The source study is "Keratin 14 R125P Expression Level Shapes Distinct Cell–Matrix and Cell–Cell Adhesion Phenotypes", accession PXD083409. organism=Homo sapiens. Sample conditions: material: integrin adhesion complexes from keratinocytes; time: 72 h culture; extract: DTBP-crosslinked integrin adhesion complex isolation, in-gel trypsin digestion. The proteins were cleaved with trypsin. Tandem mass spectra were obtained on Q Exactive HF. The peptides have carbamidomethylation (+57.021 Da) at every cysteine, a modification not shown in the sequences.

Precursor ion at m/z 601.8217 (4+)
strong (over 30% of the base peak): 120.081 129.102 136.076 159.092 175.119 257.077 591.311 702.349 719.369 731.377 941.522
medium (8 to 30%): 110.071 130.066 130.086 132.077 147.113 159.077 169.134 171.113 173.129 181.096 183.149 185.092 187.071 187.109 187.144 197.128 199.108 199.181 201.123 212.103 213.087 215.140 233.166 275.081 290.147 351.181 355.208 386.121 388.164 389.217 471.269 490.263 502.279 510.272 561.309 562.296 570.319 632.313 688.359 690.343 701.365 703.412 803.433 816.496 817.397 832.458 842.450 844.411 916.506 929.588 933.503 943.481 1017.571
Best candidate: VPTQPHAPIPTFGQTIQTTVDR
Confidence: 99%
Other candidates: nothing close
Modified residues: none | Intensity explained: 49% | Cleavages seen: 11 of 21 | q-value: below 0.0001 | Precursor neutral mass: 2403.258 Da
Fragment matches:
- 110.071: imm H
- 120.081: imm F
- 169.134: a(2)
- 171.113: int(PT-CO)
- 173.129: int(TV-CO)
- 175.119: y(1)
- 181.096: int(PT-H2O)
- 187.144: int(TI-CO)
- 197.128: b(2)
- 199.108: int(PT)
- 201.123: int(TV)
- 215.140: int(TI)
- 290.147: y(2)
- 351.181: y(6)-H2O^2
- 389.217: y(3)
- 471.269: b(9)^2
- 490.263: y(4)
- 561.309: b(11)-H2O^2
- 570.319: b(11)^2
- 591.311: y(5)
- 632.313: int(PTQPHA)
- 701.365: y(6)-H2O
- 702.349: y(6)-NH3
- 719.369: y(6)
- 832.458: y(7)
- 933.503: y(8)
- 941.522: b(9)